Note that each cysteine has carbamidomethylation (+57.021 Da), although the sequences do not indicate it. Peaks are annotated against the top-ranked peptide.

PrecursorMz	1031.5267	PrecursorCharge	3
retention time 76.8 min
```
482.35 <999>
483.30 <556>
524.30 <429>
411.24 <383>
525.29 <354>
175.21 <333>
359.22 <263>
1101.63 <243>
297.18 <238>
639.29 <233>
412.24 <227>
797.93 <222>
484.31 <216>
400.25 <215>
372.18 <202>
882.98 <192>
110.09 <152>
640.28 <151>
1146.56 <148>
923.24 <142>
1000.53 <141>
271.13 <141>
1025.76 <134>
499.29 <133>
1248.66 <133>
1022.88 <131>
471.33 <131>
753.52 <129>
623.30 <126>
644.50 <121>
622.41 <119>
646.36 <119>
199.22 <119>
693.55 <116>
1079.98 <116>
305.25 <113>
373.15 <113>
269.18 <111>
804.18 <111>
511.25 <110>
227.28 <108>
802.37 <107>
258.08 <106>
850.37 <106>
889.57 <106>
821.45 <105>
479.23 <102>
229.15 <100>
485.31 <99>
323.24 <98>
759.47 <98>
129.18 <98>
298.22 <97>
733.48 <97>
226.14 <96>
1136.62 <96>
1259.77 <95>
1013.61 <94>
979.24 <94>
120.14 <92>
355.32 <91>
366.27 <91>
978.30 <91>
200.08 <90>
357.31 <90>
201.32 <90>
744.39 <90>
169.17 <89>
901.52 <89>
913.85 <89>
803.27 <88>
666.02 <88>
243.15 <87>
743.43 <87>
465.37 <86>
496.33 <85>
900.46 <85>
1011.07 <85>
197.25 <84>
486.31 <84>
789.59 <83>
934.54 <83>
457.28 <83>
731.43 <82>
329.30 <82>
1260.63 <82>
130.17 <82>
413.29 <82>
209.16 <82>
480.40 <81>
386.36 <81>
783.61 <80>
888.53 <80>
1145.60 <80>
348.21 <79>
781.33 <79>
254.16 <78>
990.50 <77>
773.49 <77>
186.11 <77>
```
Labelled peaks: imm H (110.09); imm F (120.14); y_1+ (175.21); a_3+ (243.15); b_3-NH3+ (254.16); b_3+ (271.13); y_3+ (359.22); a_4+ (372.18); b_4+ (400.25); b_8++ (411.24); y_4-NH3+ (457.28); b_10++ (496.33); b_5+ (499.29); y_6+ (644.50); y_12++ (693.55); b_14++ (733.48); y_7+ (773.49); b_15++ (797.93); b_8+ (821.45); y_15++ (882.98); y_8+ (901.52); b_17++ (923.24); b_9+ (934.54); y_9+ (1000.53); precursor-H2O+++ (1025.76); y_19++ (1079.98); y_10+ (1101.63); y_20++ (1136.62); y_11+ (1248.66)
Leading candidate: AAQEVANHLGTVHHEIHFTVQEGLDAIR (99%)
Chemical formula: C135H210N42O42
Calculated monoisotopic mass: 3091.5588 Da
Mass error: -0.2 ppm
Share of listed intensity explained: 32%
Precursor neutral mass: 3091.558 Da
Order taken from the database: A1-Q3, A6-H8, T11-H13, G23-D25, A26-I27

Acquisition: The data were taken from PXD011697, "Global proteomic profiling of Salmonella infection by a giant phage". The peptides result from digestion with trypsin. Mass spectrometer: Orbitrap Fusion Lumos. Fragment m/z values are accurate only to about 0.5.